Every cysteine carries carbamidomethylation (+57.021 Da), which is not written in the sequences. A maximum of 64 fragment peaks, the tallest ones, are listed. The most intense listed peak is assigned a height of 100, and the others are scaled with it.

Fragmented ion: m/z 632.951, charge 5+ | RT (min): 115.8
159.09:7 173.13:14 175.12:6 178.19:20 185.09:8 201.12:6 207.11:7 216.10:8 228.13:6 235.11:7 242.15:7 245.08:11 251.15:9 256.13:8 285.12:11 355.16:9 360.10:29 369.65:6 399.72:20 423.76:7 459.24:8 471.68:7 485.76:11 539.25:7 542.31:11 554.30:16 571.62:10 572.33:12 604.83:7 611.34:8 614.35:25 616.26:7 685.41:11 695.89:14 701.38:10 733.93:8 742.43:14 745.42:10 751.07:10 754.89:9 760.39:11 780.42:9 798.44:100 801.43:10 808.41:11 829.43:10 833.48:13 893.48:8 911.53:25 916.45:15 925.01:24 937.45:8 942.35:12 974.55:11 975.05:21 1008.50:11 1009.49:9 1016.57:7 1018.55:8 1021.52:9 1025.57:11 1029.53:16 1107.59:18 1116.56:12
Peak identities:
* 614.35 = y5
* 701.38 = y6 +S
* 798.44 = y7 +P
* 399.72 = y7^2
* 911.53 = y8 +L
* 251.15 = b2 +HL
* 459.24 = b4 +HA
* 572.33 = b5 +I
* 685.41 = b6 +L
* 742.43 = b7 +G
* 485.76 = b9^2 +PM
* 542.31 = b10^2 +L
* 733.93 = b13^2 +LNR
* 925.01 = b17^2
* 974.55 = b18^2 +V
* 780.42 = y7-H2O
* 1016.57 = b19-NH3^2
* 355.16 = int. PEQ
* 539.25 = int. PSPEQ
* 975.05 = b18^2 iso1
Call: HLHAILGPMLLNRPLDGVTNSLPSPEQLK
Match probability: 99%
Other candidates: none close
Elemental formula: C141H234N40O40S; Cleavages seen: 14 of 28; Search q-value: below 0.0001; Protein match: 1-phosphatidylinositol 4,5-bisphosphate phosphodiesterase delta-1 (PLCD1, P51178); Protein's organism: Homo sapiens; Residues the ladder does not order: H1-L2, H3-A4, P8-M9, L11-R13, P14-G17, T19-S21, P25-K29

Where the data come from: Organism of origin: Homo sapiens. Recorded for this sample: material: retinal pigment epithelium, organelle-enriched fraction; clinical group: no AMD (Minnesota Grading System stage 1). The protease here was trypsin. Analysis was carried out on Orbitrap Fusion Lumos.